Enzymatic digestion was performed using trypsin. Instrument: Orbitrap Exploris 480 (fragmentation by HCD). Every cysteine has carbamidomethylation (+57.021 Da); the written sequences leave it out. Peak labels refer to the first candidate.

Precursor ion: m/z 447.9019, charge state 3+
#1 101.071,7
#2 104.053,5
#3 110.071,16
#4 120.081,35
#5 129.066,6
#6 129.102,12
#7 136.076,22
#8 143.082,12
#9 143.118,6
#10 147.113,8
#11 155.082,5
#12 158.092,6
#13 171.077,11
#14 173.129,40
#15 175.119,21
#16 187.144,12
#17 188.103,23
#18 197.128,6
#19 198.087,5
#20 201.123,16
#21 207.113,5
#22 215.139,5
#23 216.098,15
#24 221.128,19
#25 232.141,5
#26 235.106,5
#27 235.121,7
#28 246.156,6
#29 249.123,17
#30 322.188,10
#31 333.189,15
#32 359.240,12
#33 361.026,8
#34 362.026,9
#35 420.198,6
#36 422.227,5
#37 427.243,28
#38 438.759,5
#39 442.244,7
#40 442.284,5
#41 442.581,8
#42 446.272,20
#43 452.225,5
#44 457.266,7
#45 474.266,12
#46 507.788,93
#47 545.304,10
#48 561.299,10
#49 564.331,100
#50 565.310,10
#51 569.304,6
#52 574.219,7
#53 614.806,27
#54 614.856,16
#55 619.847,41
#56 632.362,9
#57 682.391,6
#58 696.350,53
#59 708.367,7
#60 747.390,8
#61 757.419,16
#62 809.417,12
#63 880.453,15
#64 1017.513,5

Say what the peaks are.
  110.071 imm. H
  136.076 imm. Y
  143.118 a2+
  158.092 y1-NH3+
  175.119 y1+
  246.156 y2+
  359.240 y3+
  474.266 y4+
  545.304 y5+
  614.806 y12++
  708.367 y6+
  809.417 y7+
  880.453 y8+
  1017.513 y9+

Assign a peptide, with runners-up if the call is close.
LGGPHATYADLAR, near certain